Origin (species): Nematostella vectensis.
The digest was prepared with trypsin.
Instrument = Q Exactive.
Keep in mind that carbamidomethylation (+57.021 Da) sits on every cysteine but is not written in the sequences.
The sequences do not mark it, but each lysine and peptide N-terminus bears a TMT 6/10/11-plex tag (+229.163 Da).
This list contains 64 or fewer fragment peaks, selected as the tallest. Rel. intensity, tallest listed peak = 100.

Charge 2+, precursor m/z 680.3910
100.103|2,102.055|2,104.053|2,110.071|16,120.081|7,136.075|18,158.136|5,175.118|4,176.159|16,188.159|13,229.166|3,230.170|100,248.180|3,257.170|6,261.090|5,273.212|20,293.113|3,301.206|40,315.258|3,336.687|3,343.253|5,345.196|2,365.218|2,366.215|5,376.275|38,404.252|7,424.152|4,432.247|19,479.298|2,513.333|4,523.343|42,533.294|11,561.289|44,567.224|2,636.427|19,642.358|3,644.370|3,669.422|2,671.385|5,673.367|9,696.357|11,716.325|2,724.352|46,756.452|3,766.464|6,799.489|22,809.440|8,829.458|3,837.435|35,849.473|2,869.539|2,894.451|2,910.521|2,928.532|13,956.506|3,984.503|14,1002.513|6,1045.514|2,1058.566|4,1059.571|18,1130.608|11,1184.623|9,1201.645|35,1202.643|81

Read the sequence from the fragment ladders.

The precursor appears at m/z 680.3910 with charge 2+; its neutral mass is 1358.767 Da.

The y ladder begins at 19.018 (water plus a proton) and is read from the C-terminus:
y1 376.275: +357.257 = K(+229.16)
y2 523.343: +147.068 = F
y3 636.427: +113.084 = L/I
y4 799.489: +163.062 = Y
y5 928.532: +129.043 = E
y6 1059.571: +131.039 = M
Difference between MH+ and the last y ion: 300.20 = A with the terminal +229.16

b ladder (N-terminus first), start = proton (1.007):
b1 301.206: +300.199 = A with the terminal +229.16
b2 432.247: +131.041 = M
b3 561.289: +129.042 = E
b4 724.352: +163.063 = Y
b5 837.435: +113.083 = L/I
b6 984.503: +147.068 = F
Gap between the last b ion and the whole peptide (MH+, less water): 357.26 = K(+229.16)

For the matched peptide, AMEYIFK, the calculated mass is 1358.767 Da. Note that the steps do not separate L from I.

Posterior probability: 0.99
Labelled peaks: 376.275: y1; 523.343: y2; 636.427: y3; 799.489: y4; 928.532: y5; 1059.571: y6; 301.206: b1; 432.247: b2; 561.289: b3; 724.352: b4; 837.435: b5; 984.503: b6; 910.521: y5-H2O; 273.212: a1; 404.252: a2; 533.294: a3; 696.357: a4; 809.440: a5; 956.506: a6; 671.385: prec-H2O++; 261.090: int(ME); 293.113: int(EY); 424.152: int(MEY); 102.055: imm(E); 104.053: imm(M); 120.081: imm(F); 136.075: imm(Y); 230.170: cleaved tag